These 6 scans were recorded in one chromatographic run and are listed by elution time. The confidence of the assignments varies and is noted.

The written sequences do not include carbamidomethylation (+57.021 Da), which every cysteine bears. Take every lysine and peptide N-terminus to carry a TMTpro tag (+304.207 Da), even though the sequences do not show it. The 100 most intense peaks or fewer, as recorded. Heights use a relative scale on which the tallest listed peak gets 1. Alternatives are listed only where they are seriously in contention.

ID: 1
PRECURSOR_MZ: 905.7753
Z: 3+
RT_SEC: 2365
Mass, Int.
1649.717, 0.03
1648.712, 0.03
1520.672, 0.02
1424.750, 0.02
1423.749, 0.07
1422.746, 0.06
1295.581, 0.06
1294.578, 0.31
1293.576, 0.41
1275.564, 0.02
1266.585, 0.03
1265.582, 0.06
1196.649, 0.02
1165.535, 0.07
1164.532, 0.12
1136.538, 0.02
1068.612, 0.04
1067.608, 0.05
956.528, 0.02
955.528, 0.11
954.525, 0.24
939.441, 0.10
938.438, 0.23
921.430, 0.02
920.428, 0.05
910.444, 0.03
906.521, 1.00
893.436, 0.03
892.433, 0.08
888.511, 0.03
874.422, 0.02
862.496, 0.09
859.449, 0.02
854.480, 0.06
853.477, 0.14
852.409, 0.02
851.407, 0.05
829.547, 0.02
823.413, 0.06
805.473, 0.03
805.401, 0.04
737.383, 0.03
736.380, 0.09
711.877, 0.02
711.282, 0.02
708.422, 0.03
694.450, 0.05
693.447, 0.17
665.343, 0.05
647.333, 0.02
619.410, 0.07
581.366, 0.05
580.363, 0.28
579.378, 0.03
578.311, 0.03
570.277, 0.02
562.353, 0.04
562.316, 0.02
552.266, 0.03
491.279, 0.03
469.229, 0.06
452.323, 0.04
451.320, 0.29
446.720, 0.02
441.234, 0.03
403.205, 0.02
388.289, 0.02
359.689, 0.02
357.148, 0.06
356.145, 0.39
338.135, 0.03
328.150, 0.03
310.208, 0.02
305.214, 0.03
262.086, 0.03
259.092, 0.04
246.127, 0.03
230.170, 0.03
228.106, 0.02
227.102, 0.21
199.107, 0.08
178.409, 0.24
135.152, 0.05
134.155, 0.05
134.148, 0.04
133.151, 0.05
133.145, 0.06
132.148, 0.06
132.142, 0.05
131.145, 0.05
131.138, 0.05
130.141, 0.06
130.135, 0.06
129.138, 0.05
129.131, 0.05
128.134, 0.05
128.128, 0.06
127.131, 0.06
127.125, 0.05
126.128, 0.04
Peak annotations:
ion	m/z
y1 +K	451.320
y2 +E	580.363
y3 +L	693.447
y4 +C	853.477
y5 +T	954.525
y6 +I	1067.608
y7 +E	1196.649
y9 +PE	1422.746
y9++	711.877
b2 +GE	491.279
b3 +S	578.311
b4 +S	665.343
b5 +A	736.380
b6 +S	823.413
b7 +S[+27.9949]	938.438
b9 +PE	1164.532
b10 +E	1293.576
b13 +PEE	1648.712
y2-H2O	562.353
b4-H2O	647.333
b6-H2O	805.401
b7-H2O	920.428
b10-H2O	1275.564
a7	910.444
a9	1136.538
a10	1265.582
internal PE-CO	199.107
internal PE	227.102
internal EE	259.092
internal TC	262.086
internal PEE-H2O	338.135
internal PEE	356.145
internal PEEI	469.229
internal PEEIT	570.277
internal PEEPEE	711.282
tag ion	305.214
reporter ion	126.128
reporter ion	127.125
reporter ion	127.131
reporter ion	128.128
reporter ion	128.134
reporter ion	129.131
reporter ion	129.138
reporter ion	130.135
reporter ion	130.141
reporter ion	131.138
reporter ion	131.145
reporter ion	132.142
reporter ion	132.148
reporter ion	133.145
reporter ion	133.151
reporter ion	134.148
reporter ion	134.155
reporter ion	135.152
internal PE iso1	228.106
internal PEE iso1	357.148
y1 iso1	452.323
y2 iso1	581.366
y3 iso1	694.450
b5 iso1	737.383
y4 iso1	854.480
b7-H2O iso1	921.430
b7 iso1	939.441
y5 iso1	955.528
y5 iso2	956.528
y6 iso1	1068.612
b9 iso1	1165.535
a10 iso1	1266.585
b10 iso1	1294.578
b10 iso2	1295.581
y9 iso1	1423.749
y9 iso2	1424.750
b13 iso1	1649.717
First choice: GESSASS[+27.9949]PEEPEEITCLEK 0.85

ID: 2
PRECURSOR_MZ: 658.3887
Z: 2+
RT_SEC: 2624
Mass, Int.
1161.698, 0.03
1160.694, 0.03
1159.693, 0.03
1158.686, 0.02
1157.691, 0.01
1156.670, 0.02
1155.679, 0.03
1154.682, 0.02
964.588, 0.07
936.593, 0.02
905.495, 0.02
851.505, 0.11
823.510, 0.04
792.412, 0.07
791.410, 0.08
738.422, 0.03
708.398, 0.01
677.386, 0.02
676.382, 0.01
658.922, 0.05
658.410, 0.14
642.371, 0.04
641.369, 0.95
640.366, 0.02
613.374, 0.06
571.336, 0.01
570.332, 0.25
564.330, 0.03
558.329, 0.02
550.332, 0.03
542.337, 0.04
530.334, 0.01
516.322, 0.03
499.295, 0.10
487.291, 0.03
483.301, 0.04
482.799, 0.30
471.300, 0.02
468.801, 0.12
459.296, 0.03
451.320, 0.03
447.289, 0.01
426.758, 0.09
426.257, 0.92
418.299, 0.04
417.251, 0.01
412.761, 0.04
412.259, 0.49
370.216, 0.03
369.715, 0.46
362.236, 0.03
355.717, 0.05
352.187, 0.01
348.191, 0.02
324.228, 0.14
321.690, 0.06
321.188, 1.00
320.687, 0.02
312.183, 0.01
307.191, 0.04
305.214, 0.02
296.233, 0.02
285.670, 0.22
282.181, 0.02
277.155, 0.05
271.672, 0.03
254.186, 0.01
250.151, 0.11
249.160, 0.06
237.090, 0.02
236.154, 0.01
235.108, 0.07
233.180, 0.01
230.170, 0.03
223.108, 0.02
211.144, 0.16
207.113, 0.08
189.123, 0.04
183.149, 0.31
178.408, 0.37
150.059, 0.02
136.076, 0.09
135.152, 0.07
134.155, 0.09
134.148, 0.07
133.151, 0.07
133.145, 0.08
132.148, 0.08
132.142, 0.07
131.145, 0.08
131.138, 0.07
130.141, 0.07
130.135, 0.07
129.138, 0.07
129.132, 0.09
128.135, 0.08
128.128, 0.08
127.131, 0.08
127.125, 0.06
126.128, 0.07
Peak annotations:
ion	m/z
y2 +AV	189.123
y3 +Y	352.187
b1 +G	362.236
b2 +H	499.295
b3 +A	570.332
b4 +A	641.369
b5 +P	738.422
b5++	369.715
b6 +I	851.505
b6++	426.257
b7 +L	964.588
b7++	482.799
b8++ +Y	564.330
b6-H2O++	417.251
a2	471.300
a3	542.337
a4	613.374
a6	823.510
a7	936.593
internal PI-CO	183.149
internal YA-CO	207.113
internal PI	211.144
internal YA	235.108
internal LY-CO	249.160
internal LY	277.155
internal API	282.181
internal PIL	324.228
internal LYA	348.191
internal PILY	487.291
internal PILYA	558.329
imm. Y	136.076
tag ion	305.214
reporter ion	126.128
reporter ion	127.125
reporter ion	127.131
reporter ion	128.128
reporter ion	128.135
reporter ion	129.132
reporter ion	129.138
reporter ion	130.135
reporter ion	130.141
reporter ion	131.138
reporter ion	131.145
reporter ion	132.142
reporter ion	132.148
reporter ion	133.145
reporter ion	133.151
reporter ion	134.148
reporter ion	134.155
reporter ion	135.152
b5++ iso1	370.216
b6++ iso1	426.758
b7++ iso1	483.301
b3 iso1	571.336
b4 iso1	642.371
First choice: GHAAPILYAV 0.99

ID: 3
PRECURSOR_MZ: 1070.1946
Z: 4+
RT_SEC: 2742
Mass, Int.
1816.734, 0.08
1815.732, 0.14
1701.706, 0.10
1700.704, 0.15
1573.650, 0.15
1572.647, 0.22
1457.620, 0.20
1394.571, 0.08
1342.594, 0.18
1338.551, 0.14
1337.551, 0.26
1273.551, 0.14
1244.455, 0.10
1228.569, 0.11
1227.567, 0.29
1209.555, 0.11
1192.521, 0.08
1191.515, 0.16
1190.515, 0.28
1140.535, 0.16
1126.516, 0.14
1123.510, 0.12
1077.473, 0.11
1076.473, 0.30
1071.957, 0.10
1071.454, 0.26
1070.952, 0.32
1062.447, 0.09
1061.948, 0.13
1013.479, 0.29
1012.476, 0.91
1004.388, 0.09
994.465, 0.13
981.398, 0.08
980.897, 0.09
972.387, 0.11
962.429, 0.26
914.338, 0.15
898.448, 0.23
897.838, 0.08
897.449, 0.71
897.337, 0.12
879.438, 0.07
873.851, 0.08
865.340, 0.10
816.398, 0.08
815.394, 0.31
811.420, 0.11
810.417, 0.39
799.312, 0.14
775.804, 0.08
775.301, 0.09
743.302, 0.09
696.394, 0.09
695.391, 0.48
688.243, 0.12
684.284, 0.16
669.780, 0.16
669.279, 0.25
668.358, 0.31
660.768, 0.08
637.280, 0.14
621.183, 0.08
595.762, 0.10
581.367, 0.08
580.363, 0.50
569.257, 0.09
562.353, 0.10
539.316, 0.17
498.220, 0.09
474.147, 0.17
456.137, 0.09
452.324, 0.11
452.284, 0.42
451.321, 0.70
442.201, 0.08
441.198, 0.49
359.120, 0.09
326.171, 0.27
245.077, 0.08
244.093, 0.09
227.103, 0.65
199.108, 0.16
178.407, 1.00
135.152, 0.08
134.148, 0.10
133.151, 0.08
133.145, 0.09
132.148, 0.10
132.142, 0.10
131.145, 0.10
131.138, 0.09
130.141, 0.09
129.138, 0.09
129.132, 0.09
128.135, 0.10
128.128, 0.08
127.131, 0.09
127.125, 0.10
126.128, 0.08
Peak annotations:
ion	m/z
y1 +K	451.321
y2 +E	580.363
y3 +D	695.391
y4 +D	810.417
y5 +S	897.449
y6 +D	1012.476
y7 +Q	1140.535
y8 +S	1227.567
y9 +D	1342.594
y10 +D	1457.620
y11 +D	1572.647
y13 +GA	1700.704
y14 +D	1815.732
b1 +F	452.284
b2 +S	539.316
b3 +E	668.358
b5 +M[+31.9898]M	962.429
b6 +N	1076.473
b7 +N	1190.515
b8 +M[+15.9949]	1337.551
b9 +G	1394.571
y2-H2O	562.353
y5-H2O	879.438
y6-H2O	994.465
y7-NH3	1123.510
y8-H2O	1209.555
y17-H2O++	1061.948
b8-CH4SO	1273.551
internal PE-CO	199.108
internal PE	227.103
internal QD	244.093
internal DE	245.077
internal DLP	326.171
internal GGDE	359.120
internal PEVD	441.198
internal PEVDG	498.220
internal PEVDGA	569.257
reporter ion	126.128
reporter ion	127.125
reporter ion	127.131
reporter ion	128.128
reporter ion	128.135
reporter ion	129.132
reporter ion	129.138
reporter ion	130.141
reporter ion	131.138
reporter ion	131.145
reporter ion	132.142
reporter ion	132.148
reporter ion	133.145
reporter ion	133.151
reporter ion	134.148
reporter ion	135.152
internal PEVD iso1	442.201
y1 iso1	452.324
y2 iso1	581.367
y3 iso1	696.394
y4 iso1	811.420
y5 iso1	898.448
y6 iso1	1013.479
y17-H2O++ iso1	1062.447
b6 iso1	1077.473
b7 iso1	1191.515
b7 iso2	1192.521
y8 iso1	1228.569
b8 iso1	1338.551
y11 iso1	1573.650
y13 iso1	1701.706
y14 iso1	1816.734
First choice: FSEM[+31.9898]MNNM[+15.9949]GGDEDVDLPEVDGADDDSQDSDDEK 0.55 / FSEMM[+31.9898]NNM[+15.9949]GGDEDVDLPEVDGADDDSQDSDDEK 0.35
The peaks do not settle the modification site.

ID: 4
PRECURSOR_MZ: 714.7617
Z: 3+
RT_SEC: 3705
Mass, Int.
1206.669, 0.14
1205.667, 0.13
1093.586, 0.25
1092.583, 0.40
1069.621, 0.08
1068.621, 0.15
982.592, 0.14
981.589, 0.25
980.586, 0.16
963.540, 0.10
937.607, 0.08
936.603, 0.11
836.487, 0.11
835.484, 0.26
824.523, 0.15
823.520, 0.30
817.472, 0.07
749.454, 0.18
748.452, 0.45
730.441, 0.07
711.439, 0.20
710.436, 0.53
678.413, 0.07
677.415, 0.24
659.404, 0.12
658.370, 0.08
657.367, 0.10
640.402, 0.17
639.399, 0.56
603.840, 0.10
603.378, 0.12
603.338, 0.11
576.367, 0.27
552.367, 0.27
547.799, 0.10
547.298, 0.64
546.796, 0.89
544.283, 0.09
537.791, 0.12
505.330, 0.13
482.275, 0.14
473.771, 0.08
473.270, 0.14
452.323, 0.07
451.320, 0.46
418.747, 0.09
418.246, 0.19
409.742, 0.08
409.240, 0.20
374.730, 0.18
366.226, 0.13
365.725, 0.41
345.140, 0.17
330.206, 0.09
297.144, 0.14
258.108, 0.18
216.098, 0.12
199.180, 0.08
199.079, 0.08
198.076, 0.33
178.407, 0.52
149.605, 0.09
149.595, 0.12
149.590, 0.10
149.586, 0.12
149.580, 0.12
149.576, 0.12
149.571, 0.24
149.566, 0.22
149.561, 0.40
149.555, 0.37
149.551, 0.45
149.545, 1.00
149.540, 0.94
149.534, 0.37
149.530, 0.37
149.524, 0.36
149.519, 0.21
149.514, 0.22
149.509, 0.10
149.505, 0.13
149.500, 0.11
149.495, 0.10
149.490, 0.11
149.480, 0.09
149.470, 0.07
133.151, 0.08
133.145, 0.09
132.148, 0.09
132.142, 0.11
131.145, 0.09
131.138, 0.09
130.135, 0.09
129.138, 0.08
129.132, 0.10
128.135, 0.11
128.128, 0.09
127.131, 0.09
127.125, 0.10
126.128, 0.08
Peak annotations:
ion	m/z
y1 +K	451.320
y2 +T	552.367
y3 +S	639.399
y4 +A	710.436
y5 +I	823.520
y6 +I	936.603
b2 +TV	505.330
b3 +A	576.367
b4 +T	677.415
b5 +A	748.452
b6 +S	835.484
b7 +Q	963.540
b8 +E	1092.583
b9 +I	1205.667
b4-H2O	659.404
b5-H2O	730.441
b6-H2O	817.472
internal SQE	345.140
reporter ion	126.128
reporter ion	127.125
reporter ion	127.131
reporter ion	128.128
reporter ion	128.135
reporter ion	129.132
reporter ion	129.138
reporter ion	130.135
reporter ion	131.138
reporter ion	131.145
reporter ion	132.142
reporter ion	132.148
reporter ion	133.145
reporter ion	133.151
y1 iso1	452.323
y3 iso1	640.402
b4 iso1	678.413
y4 iso1	711.439
b5 iso1	749.454
y5 iso1	824.523
b6 iso1	836.487
y6 iso1	937.607
b8 iso1	1093.586
b9 iso1	1206.669
First choice: TVATASQEIIIASTK via the M+1 peak 0.99

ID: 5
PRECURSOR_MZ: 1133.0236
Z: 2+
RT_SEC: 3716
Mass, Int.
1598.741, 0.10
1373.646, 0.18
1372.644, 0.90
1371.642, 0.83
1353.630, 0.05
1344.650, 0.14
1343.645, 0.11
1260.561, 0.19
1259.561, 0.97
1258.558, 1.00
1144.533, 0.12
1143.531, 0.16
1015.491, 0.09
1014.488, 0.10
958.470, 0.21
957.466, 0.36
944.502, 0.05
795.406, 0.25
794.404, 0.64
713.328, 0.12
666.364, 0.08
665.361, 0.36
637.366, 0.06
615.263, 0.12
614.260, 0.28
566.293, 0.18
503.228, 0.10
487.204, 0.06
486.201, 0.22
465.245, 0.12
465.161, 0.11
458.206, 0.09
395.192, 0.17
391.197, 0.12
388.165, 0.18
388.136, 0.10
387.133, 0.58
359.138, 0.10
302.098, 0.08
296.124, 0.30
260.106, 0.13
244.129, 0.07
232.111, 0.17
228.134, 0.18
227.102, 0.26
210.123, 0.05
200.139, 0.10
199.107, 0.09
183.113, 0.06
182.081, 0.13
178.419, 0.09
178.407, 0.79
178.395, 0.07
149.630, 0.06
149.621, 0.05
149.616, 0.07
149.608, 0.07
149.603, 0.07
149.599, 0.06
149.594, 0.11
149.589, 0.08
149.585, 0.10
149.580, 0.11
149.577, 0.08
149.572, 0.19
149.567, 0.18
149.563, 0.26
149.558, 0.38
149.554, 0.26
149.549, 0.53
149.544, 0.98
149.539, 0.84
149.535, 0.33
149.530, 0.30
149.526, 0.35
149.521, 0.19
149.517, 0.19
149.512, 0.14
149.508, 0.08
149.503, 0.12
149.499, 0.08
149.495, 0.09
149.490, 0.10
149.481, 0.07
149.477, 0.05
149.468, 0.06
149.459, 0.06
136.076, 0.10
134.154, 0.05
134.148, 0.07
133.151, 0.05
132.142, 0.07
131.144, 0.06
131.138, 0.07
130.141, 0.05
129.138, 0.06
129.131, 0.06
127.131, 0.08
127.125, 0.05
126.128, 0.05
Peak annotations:
ion	m/z
y1 +Y	182.081
b1 +C	465.245
b2 +T	566.293
b3 +V	665.361
b4 +E	794.404
b5 +Y	957.466
b6 +G	1014.488
b7 +E	1143.531
b8 +D	1258.558
b9 +L	1371.642
y3-H2O	391.197
b9-H2O	1353.630
a3	637.366
a9	1343.645
internal GED	302.098
internal PEC	387.133
internal CVQ	388.165
internal YGED	465.161
internal PECV	486.201
internal PECVQ	614.260
internal PECVQV	713.328
imm. Y	136.076
reporter ion	126.128
reporter ion	127.125
reporter ion	127.131
reporter ion	129.131
reporter ion	129.138
reporter ion	130.141
reporter ion	131.138
reporter ion	131.144
reporter ion	132.142
reporter ion	133.151
reporter ion	134.148
reporter ion	134.154
internal PEC iso1	388.136
internal PECV iso1	487.204
internal PECVQ iso1	615.263
b3 iso1	666.364
b4 iso1	795.406
b5 iso1	958.470
b6 iso1	1015.491
b7 iso1	1144.533
b8 iso1	1259.561
b8 iso2	1260.561
a9 iso1	1344.650
b9 iso1	1372.644
b9 iso2	1373.646
First choice: CTVEYGEDLPECVQVY 0.99

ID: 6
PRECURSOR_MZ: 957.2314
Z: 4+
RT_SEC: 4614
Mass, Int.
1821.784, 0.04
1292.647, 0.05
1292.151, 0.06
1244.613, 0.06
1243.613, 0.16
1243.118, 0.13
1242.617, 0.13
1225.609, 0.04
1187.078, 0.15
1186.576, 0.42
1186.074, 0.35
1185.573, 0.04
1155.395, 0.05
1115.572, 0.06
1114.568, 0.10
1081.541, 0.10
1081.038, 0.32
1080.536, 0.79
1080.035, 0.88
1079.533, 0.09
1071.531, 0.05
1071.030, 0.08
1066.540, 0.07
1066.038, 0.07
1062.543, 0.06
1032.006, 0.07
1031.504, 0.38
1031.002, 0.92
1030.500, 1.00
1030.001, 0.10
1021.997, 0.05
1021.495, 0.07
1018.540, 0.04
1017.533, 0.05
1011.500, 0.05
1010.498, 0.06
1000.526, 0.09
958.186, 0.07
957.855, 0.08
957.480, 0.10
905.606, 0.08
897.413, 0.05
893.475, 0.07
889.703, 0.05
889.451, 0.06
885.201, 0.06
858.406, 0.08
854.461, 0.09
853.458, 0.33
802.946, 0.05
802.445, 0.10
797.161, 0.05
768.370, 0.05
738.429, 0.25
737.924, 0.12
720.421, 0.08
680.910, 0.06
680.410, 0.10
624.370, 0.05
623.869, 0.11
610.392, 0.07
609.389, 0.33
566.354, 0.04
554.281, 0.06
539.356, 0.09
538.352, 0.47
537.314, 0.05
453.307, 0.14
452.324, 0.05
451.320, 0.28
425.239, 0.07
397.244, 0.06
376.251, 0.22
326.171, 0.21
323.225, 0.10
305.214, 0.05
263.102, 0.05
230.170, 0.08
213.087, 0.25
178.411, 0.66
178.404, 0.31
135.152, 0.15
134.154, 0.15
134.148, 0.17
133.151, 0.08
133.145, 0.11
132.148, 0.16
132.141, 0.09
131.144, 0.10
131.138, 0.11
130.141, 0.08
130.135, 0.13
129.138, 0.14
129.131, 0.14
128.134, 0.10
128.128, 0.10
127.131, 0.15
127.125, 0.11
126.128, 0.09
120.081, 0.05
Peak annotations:
ion	m/z
y1 +K	451.320
y2 +S	538.352
y3 +A	609.389
y4 +E	738.429
y5 +D	853.458
y6 +F	1000.526
y7 +N	1114.568
b1 +A	376.251
b3 +PK	905.606
b3++	453.307
b5++ +PE	566.354
b6++ +D	623.869
b7++ +I	680.410
b8++ +D	737.924
b9++ +E	802.445
b13++	1030.500
b14++ +V	1080.035
b16++ +PD	1186.074
b17++ +L	1242.617
b18++ +V	1292.151
y4-H2O	720.421
y8-H2O	1225.609
b13-H2O++	1021.495
b14-H2O++	1071.030
internal PD	213.087
internal FD	263.102
internal PDL	326.171
internal VPDL	425.239
internal PDLVE	554.281
imm. F	120.081
tag ion	305.214
reporter ion	126.128
reporter ion	127.125
reporter ion	127.131
reporter ion	128.128
reporter ion	128.134
reporter ion	129.131
reporter ion	129.138
reporter ion	130.135
reporter ion	130.141
reporter ion	131.138
reporter ion	131.144
reporter ion	132.141
reporter ion	132.148
reporter ion	133.145
reporter ion	133.151
reporter ion	134.148
reporter ion	134.154
reporter ion	135.152
y1 iso1	452.324
y2 iso1	539.356
y3 iso1	610.392
b6++ iso1	624.370
b7++ iso1	680.910
b9++ iso1	802.946
y5 iso1	854.461
b13-H2O++ iso1	1021.997
b13++ iso1	1031.002
b13++ iso2	1031.504
b13++ iso3	1032.006
b14-H2O++ iso1	1071.531
b14++ iso1	1080.536
b14++ iso2	1081.038
b14++ iso3	1081.541
y7 iso1	1115.572
b16++ iso1	1186.576
b16++ iso2	1187.078
b17++ iso1	1243.118
b17++ iso2	1243.613
b18++ iso1	1292.647
First choice: APKPEDIDEEDDD[-18.0106]VPDLVENFDEASK 0.30 / APKPEDIDEED[-18.0106]DDVPDLVENFDEASK 0.30 / APKPEDIDEEDD[-18.0106]DVPDLVENFDEASK 0.30
The peaks do not settle the modification site.

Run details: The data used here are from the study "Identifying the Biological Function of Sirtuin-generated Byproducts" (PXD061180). The sample was taken from Homo sapiens. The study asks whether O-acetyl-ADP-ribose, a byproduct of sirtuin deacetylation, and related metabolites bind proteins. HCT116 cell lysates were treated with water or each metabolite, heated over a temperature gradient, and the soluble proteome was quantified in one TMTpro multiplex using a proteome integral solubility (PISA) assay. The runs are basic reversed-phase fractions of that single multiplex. Sample conditions: strain: HCT116; material: cell lysate; extract: soluble fraction after 48-58 °C heat gradient; multiplexed treatments: water control, O-acetyl-ADP-ribose, ADP-ribose, nicotinamide, NAD, AMP (1 mM each). Protease: trypsin. Mass spectrometer: Orbitrap Fusion Lumos. Fragmentation method: HCD.